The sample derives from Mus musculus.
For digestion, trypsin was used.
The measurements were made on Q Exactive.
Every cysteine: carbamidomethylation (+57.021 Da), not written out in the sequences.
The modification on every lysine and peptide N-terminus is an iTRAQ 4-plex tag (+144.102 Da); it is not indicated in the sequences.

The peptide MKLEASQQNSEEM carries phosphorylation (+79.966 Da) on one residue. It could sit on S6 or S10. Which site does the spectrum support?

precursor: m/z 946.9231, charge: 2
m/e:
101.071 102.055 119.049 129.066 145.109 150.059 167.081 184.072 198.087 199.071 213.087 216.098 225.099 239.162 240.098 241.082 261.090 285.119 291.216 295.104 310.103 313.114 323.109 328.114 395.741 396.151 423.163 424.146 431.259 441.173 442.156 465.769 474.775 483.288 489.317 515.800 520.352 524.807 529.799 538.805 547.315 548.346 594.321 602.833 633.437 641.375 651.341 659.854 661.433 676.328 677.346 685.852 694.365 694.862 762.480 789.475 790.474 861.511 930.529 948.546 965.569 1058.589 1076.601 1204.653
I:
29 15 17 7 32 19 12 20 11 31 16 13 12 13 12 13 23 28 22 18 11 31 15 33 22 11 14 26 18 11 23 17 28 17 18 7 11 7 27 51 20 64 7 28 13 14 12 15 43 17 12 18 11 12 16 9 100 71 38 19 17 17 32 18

Localized to S10: MKLEASQQNS(+79.97)EEM. Judged by b7²⁺ at 538.805, b8²⁺ at 602.833 and b7 at 1076.601, the fit is to S10 and not to S6.

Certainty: confident
Assigned peaks: 101.071 imm(Q), 102.055 imm(E), 145.109 intact tag, 150.059 y1, 198.087 internal SQ-H2O, 216.098 internal SQ, 261.090 y2-H2O, 465.769 b6-H2O²⁺, 474.775 b6²⁺, 520.352 a2, 529.799 b7-H2O²⁺, 538.805 b7²⁺, 548.346 b2, 594.321 b8-NH3²⁺, 602.833 b8²⁺, 633.437 a3, 651.341 b9-NH3²⁺, 659.854 b9²⁺, 661.433 b3, 694.365 b10-H3PO4²⁺, 694.862 b10-H3PO4²⁺ 13C, 762.480 a4, 790.474 b4, 861.511 b5, 930.529 b6-H2O, 948.546 b6, 1058.589 b7-H2O, 1076.601 b7, 1204.653 b8